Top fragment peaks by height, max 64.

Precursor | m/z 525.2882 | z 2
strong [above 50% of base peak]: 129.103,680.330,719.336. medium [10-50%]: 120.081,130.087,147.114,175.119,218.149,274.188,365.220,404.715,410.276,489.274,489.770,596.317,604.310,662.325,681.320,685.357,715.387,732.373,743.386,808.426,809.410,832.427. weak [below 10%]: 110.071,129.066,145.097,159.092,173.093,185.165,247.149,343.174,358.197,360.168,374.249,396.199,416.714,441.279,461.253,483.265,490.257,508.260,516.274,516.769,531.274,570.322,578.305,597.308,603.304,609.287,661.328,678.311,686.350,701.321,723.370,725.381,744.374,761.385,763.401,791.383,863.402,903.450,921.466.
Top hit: AGLKAEDFAK
Confidence in the match: 99%
Mods: none
Chemical formula: C47H76N12O15
Calculated monoisotopic mass: 1048.5553 Da
Bonds covered: 9 of 9
Protein match: 3-hydroxy-3-methylglutaryl CoA synthase (DEACI_1865, A0A8S0WFN5)
Fragment matches: 129.103 (y1-H2O); 680.330 (y6); 120.081 (imm(F)); 147.114 (y1); 832.427 (b8); 808.426 (y7); 130.087 (y1-NH3); 404.715 (y7++); 685.357 (b7); 365.220 (y3); 489.770 (y9++); 662.325 (y6-H2O); 218.149 (y2); 441.279 (b5); 609.287 (y5); 461.253 (y8++); 129.066 (b2); 396.199 (y7-NH3++); 516.769 (p-NH3++); 516.274 (p-H2O++); 903.450 (b9); 416.714 (b8++); 570.322 (b6); 791.383 (y7-NH3); 343.174 (b7++)
Probably mixed in: EGRPVGFIDDDRAK, 3+, precursor 525.61. Ions: 374.249 (y3); 596.317 (b6); 604.310 (y5); 719.336 (y6); 743.386 (b7)

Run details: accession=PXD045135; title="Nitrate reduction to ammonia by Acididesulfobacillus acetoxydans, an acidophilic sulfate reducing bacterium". Biological source: Acididesulfobacillus acetoxydans. The sample: strain: DSM 29876; material: cells; medium: anoxic basal medium with glycerol and yeast extract; time: mid-exponential phase; treatment: sulfate as electron acceptor (20 mM sulfate). Protease for the digest: trypsin. MS2 spectra: HCD, acquired on Orbitrap Exploris 480.